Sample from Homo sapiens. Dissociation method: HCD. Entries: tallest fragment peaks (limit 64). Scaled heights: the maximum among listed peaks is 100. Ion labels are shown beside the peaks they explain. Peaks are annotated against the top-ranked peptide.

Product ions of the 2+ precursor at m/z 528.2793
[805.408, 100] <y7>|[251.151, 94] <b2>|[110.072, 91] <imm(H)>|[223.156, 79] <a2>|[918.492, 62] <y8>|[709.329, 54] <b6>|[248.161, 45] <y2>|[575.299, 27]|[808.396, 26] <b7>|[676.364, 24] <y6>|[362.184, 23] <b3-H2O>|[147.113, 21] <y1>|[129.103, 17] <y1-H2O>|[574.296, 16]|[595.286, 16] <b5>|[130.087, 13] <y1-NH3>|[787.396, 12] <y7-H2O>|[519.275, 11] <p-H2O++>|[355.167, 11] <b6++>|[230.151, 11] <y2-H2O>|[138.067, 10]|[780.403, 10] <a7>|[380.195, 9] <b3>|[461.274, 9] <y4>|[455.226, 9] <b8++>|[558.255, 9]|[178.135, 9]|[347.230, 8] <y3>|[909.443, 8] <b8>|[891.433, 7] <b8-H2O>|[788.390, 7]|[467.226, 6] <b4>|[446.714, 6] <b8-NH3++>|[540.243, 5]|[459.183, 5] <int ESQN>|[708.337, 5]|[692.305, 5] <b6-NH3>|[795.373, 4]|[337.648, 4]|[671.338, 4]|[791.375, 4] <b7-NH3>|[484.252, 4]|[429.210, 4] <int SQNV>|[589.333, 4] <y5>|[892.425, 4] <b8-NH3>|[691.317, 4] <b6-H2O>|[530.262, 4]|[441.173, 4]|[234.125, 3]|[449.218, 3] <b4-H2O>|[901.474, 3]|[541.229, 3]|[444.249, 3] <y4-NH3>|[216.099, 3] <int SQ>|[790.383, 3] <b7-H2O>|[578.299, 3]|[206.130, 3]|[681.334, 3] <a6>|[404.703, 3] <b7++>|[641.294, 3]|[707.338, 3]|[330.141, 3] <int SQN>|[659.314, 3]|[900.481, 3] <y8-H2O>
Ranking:
  HLESQNVTK [99%]
Chemical formula: C44H74N14O16
Precursor neutral mass: 1054.544 Da
Order not shown by the fragments: none